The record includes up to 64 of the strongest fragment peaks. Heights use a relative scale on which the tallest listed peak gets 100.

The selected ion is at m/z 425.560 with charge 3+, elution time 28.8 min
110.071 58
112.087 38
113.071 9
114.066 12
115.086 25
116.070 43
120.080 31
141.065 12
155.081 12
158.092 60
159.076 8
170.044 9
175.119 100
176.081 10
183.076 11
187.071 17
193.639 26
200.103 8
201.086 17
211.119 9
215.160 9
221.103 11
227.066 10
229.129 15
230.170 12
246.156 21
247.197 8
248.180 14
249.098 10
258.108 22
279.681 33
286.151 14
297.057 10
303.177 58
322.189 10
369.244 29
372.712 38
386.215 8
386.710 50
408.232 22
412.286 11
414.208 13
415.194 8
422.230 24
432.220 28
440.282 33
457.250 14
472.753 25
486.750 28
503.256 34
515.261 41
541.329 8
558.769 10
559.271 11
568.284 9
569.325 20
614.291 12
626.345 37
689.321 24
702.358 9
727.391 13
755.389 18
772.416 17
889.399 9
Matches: {"(+229.16)-RAEGEAEGAR": "high"}
Formula: C48[13C]4H88N17[15N]O19; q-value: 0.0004; Measured neutral mass: 1273.658 Da
Labelled peaks:
m/z 175.119: y(1)
m/z 246.156: y(2)
m/z 303.177: y(3)
m/z 432.220: y(4)
m/z 503.256: y(5)
m/z 689.321: y(7)
m/z 889.399: y(9)
m/z 193.639: b(1)^2
m/z 322.189: b(4)^2
m/z 772.416: b(5)
m/z 386.710: b(5)^2
m/z 422.230: b(6)^2
m/z 486.750: b(7)^2
m/z 515.261: b(8)^2
m/z 158.092: y(1)-17
m/z 229.129: y(2)-17
m/z 286.151: y(3)-17
m/z 414.208: y(4)-18
m/z 415.194: y(4)-17
m/z 614.291: y(6)-18
m/z 440.282: b(2)-17
m/z 569.325: b(3)-17
m/z 626.345: b(4)-17
m/z 755.389: b(5)-17
m/z 159.076: internal EG-28
m/z 183.076: internal AE-18
m/z 187.071: internal EG
m/z 201.086: internal AE
m/z 258.108: internal AEG
m/z 112.087: Imm-R-17
m/z 230.170: whole tag

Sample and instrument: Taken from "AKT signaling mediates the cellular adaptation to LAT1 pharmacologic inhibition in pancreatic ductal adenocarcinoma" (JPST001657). The origin of the sample is Homo sapiens. The proteins had been digested by trypsin. Tandem mass spectra were obtained on Q Exactive.